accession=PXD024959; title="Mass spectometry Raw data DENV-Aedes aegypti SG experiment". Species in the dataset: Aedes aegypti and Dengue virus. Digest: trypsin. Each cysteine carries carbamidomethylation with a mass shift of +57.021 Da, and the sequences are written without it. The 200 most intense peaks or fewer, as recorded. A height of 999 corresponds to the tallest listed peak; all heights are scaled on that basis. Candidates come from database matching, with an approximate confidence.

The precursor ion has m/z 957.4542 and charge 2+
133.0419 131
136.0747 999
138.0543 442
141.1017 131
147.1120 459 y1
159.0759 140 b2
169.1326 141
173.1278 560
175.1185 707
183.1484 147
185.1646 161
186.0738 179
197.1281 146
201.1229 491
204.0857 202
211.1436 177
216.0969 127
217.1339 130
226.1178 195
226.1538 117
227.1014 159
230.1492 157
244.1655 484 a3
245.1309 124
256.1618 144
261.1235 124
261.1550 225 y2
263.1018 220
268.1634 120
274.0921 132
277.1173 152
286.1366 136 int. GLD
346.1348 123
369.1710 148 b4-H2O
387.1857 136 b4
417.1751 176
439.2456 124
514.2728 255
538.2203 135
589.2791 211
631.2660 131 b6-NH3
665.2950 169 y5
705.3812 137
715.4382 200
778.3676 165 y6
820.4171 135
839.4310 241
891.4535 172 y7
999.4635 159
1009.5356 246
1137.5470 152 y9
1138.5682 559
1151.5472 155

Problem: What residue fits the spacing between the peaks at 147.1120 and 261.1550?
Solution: Delta = 114.0430; match: asparagine (N) (residue mass 114.0429).

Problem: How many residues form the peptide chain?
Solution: 16 residues in total.

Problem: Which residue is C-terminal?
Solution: Lysine, symbol K.

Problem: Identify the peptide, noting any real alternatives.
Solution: TGLDFNEM[Oxidation]VLLQM[Oxidation]ENK - 0.99

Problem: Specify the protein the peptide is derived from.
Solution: Genome polyprotein (A0A1S6Q9R3, Dengue virus), residues 469 to 484 (shared; other genes: 250).